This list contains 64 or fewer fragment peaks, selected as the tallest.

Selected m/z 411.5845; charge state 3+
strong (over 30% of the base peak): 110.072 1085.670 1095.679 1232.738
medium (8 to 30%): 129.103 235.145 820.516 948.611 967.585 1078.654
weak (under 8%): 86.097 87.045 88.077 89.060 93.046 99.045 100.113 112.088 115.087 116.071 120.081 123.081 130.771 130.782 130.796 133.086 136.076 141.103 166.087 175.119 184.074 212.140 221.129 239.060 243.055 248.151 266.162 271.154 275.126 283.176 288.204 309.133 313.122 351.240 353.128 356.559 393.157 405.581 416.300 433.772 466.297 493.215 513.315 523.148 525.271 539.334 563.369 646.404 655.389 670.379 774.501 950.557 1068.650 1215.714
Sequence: HKTFRIKRF
Posterior probability: 99%
Also possible: nothing close
Calculated monoisotopic mass: 1231.7302 Da
Precursor error: +1.2 ppm
Explained intensity: 59%
Cleavages seen: 5 of 8
Source protein: Large ribosomal subunit protein eL39 (RPL39, P62891)
Location: 4-12
Protein's organism: Homo sapiens
Explained peaks: 110.072 = Imm-H, 1095.679 = y8, 1232.738 = prec, 967.585 = y7, 1078.654 = y8-NH3, 120.081 = Imm-F, 950.557 = y7-NH3, 266.162 = b2, 86.097 = Imm-L/I, 248.151 = b2-H2O, 563.369 = y4, 166.087 = y1, 670.379 = b5, 405.581 = prec-H2O^3+, 112.088 = Imm-R-NH3, 433.772 = y6^2+, 539.334 = y8-H2O^2+

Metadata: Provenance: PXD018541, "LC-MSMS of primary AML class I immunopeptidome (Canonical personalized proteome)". The sample under study is from Homo sapiens. There was no protease digestion in this experiment. Measurements were performed with Q Exactive HF as the instrument.